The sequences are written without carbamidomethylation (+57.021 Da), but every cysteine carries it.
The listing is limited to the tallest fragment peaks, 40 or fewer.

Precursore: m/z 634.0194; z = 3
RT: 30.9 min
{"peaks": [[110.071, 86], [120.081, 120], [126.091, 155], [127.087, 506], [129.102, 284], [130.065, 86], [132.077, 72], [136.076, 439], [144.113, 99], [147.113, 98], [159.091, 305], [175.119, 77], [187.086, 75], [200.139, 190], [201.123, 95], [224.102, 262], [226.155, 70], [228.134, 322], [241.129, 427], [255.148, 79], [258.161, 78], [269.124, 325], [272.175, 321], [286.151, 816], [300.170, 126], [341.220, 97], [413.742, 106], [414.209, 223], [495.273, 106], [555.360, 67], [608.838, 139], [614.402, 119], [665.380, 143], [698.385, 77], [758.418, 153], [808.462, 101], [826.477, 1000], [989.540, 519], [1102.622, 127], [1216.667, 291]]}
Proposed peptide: GGK[+43.0058]VWINIYPDRPLTK
How sure: 0.90
Modified residues: carbamylation on K3
Bond coverage: 9 of 15
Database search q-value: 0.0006
From protein: Large ribosomal subunit protein uL16 (rplP, Q9L0D3)
Position in protein: 61-76
Taxon: Streptomyces coelicolor
Order not shown by the fragments: G1-K3, P10-D11, R12-T15
Assigned peaks: y7 at 826.477, b3 at 286.151, y8 at 989.540, immonium Y at 136.076, b3-17 at 269.124, internal IN at 228.134, internal WI-28 at 272.175, immonium W at 159.091, y10 at 1216.667, y1-18 at 129.102, internal IN-28 at 200.139, y12^2 at 758.418, y11^2 at 665.380, y10^2 at 608.838, y9 at 1102.622, internal WI at 300.170, y5 at 614.402, y7^2 at 413.742, y8^2 at 495.273, y7-18 at 808.462, y1 at 147.113, internal INI at 341.220

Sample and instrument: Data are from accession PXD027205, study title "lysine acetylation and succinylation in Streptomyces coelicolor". Species of origin: Streptomyces coelicolor. Sample details: strain: M145; material: mycelium cells; medium: TSB with 50 mM glucose; time: log phase, 2 days. Proteolysis was carried out with trypsin. Instrument and fragmentation method: Q Exactive HF-X, HCD.